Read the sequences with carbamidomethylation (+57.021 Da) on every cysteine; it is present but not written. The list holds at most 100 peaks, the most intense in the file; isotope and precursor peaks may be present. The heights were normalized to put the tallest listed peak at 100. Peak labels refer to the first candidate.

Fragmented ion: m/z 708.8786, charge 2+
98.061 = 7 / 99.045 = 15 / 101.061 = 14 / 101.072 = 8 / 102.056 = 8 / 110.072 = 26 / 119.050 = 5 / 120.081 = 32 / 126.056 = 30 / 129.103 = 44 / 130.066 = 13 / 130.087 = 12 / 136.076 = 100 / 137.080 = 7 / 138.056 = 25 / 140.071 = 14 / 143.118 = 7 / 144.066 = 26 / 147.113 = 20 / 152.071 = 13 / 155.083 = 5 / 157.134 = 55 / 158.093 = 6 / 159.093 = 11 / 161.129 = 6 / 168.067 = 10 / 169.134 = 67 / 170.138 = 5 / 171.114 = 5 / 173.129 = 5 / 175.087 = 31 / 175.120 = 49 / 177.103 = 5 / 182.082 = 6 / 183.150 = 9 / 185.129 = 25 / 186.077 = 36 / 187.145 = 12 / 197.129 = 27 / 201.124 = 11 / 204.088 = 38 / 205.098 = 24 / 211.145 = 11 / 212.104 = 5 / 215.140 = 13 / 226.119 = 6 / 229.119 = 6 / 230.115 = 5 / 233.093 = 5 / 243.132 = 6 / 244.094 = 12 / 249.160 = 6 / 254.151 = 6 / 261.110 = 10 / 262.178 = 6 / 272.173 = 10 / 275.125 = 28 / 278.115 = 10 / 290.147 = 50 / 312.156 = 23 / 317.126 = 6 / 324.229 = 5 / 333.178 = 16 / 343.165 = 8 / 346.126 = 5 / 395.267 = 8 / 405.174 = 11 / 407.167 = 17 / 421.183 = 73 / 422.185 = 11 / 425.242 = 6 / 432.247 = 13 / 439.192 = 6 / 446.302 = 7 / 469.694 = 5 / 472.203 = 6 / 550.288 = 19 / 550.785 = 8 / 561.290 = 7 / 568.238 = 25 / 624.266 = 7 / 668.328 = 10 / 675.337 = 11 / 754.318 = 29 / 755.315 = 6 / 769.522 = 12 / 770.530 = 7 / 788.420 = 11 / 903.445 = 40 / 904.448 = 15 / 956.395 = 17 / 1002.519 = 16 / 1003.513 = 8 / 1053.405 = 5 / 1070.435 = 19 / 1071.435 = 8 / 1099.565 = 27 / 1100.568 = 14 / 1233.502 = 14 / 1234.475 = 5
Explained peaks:
ion	m/z
y(1)	147.113
y(3)	333.178
y(4)	432.247
y(5)	561.290
y(6)	675.337
y(7)	788.420
y(8)	903.445
y(9)	1002.519
y(10)	1099.565
y(10)^2	550.288
b(2)	205.098
y(1)-18	129.103
y(1)-17	130.087
a(2)	177.103
imm. E	102.056
imm. F	120.081
y(10)^2 M+1	550.785
y(8) M+1	904.448
y(10) M+1	1100.568
Possible peptides: {"FGIPVDLNEVGEK": "99%"}
PTMs: none | Elemental formula: C64H101N15O21 | Monoisotopic mass: 1415.7296 Da | Share of listed intensity explained: 21% | Backbone bonds with an ion: 10 of 12 | Species: Kuenenia stuttgartiensis

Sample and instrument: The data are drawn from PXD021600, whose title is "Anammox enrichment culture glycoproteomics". The study's record names Candidatus Kuenenia stuttgartensis and Candidatus Brocadia sapporoensis. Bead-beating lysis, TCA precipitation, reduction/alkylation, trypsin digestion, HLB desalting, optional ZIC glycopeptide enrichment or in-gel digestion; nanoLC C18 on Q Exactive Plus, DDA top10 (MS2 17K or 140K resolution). Protein cleavage by trypsin. How were the ions fragmented? By HCD.